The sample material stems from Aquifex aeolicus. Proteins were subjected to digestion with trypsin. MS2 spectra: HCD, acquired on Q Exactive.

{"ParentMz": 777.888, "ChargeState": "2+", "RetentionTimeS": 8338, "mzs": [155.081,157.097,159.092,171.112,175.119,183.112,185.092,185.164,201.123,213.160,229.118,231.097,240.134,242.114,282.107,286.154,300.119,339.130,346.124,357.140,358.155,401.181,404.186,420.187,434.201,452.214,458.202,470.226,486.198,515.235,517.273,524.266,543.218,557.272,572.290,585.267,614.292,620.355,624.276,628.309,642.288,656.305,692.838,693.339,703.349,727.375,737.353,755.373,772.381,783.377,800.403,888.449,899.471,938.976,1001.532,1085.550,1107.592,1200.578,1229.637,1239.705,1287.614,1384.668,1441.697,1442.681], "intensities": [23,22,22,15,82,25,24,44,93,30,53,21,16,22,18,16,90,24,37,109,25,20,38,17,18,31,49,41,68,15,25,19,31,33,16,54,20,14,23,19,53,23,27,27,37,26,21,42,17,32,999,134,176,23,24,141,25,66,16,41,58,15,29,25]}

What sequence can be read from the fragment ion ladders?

For precursor m/z 777.888 and charge 2+: neutral mass 1553.761 Da.

The y series is read from the C-terminus and starts from water plus a proton (19.018):
y1 175.119: +156.101 = R
y3 404.186: +229.067 = a gap that may be D + N (this step gives no order)
y4 517.273: +113.087 = L/I
y5 703.349: +186.076 = W
y6 800.403: +97.054 = P
y7 899.471: +99.068 = V
y8 1085.550: +186.079 = W
y9 1200.578: +115.028 = D
y10 1287.614: +87.036 = S
y11 1384.668: +97.054 = P
y12 1441.697: +57.029 = G
The gap from the last y ion to the whole peptide (MH+) is 113.07, which corresponds to L/I

b series, read from the N-terminus, starting from a proton (1.007):
b2 171.112: +170.105 = a gap that may be A + V, or G + L/I (this step gives no order)
b 470.226: +299.114 = a gap of unknown composition
b 656.305: +186.079 = W
b 755.373: +99.068 = V

What the steps support is LGPSDWVPWL[229.067 Da]R; they leave the rest open. Leu and Ile weigh the same, so both are written L.

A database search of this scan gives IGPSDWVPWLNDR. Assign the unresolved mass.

ND accounts for the 229.067 gap (calc. 229.070).
Whole peptide: calculated 1553.763 Da, measured 1553.761.

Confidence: 99%
What each peak is: 155.081 (internal GP), 157.097 (internal PS-CO), 159.092 (imm W), 171.112 (b2), 175.119 (y1), 185.092 (internal PS), 242.114 (internal GPS), 282.107 (internal PSD-H2O), 286.154 (internal WV), 300.119 (internal PSD), 357.140 (internal GPSD), 401.181 (internal DWV), 404.186 (y3), 452.214 (b5-H2O), 470.226 (b5), 486.198 (internal PSDW), 517.273 (y4), 585.267 (internal PSDWV), 628.309 (a6), 656.305 (b6), 692.838 (y11^2), 693.339 (y11^2 isotope), 703.349 (y5), 727.375 (a7), 737.353 (b7-H2O), 755.373 (b7), 783.377 (y6-NH3), 800.403 (y6), 899.471 (y7), 1085.550 (y8), 1200.578 (y9), 1287.614 (y10), 1384.668 (y11), 1441.697 (y12)